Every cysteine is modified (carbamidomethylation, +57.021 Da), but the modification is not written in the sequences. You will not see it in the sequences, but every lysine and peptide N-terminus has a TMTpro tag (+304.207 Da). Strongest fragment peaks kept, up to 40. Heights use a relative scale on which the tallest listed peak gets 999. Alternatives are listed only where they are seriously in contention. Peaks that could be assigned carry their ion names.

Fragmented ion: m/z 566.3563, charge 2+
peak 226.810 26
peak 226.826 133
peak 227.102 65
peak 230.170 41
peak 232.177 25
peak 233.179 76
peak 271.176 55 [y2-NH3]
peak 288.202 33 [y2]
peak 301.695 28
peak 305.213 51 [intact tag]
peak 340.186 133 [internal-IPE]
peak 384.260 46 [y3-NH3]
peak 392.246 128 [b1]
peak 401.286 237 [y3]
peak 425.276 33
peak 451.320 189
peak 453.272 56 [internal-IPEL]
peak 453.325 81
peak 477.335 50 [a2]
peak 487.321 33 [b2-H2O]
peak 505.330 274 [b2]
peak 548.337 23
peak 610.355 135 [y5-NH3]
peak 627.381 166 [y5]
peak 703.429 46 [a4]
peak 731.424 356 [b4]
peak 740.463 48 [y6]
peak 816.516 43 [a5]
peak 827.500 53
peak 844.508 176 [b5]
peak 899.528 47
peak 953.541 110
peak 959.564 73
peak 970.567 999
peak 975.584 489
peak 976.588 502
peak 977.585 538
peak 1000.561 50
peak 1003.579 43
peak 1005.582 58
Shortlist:
* SIPELLR (prob. 80%)
* SLPELIR (prob. 10%)

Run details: The sample was prepared from Bdellovibrio bacteriovorus HD100. Proteolysis was carried out with trypsin. Mass spectrometer used: Orbitrap Fusion Lumos.